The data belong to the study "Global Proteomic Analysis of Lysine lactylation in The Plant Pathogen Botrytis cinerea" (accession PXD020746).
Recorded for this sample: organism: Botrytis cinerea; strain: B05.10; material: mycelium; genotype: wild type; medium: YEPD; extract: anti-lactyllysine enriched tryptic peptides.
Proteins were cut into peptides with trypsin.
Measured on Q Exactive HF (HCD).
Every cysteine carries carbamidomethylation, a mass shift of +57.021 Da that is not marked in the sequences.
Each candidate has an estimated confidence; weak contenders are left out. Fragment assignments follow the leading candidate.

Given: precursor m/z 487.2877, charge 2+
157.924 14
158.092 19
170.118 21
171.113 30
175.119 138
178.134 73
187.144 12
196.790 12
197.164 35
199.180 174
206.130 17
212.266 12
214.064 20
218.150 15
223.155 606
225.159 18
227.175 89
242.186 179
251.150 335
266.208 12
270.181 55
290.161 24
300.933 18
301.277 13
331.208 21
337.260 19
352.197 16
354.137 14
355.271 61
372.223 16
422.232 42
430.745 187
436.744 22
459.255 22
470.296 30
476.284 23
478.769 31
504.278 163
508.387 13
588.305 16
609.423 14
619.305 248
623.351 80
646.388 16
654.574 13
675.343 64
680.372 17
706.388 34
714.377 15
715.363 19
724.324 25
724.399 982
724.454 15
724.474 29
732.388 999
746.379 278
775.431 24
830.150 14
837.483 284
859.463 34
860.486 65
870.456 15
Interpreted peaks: 175.119 y1; 504.278 y3; 619.305 y4; 732.388 y5; 860.486 y6; 430.745 y6^2; 242.186 b2; 355.271 b3; 470.296 b4; 158.092 y1-17; 714.377 y5-18; 715.363 y5-17; 422.232 y6-17^2; 225.159 b2-17; 337.260 b3-18; 478.769 parent-17^2
Rank 1: LKLDK(+86.04)DR, 90%
Explained intensity: 38% | Bonds covered: 5 of 6 | Stretches of unproven order: K5-D6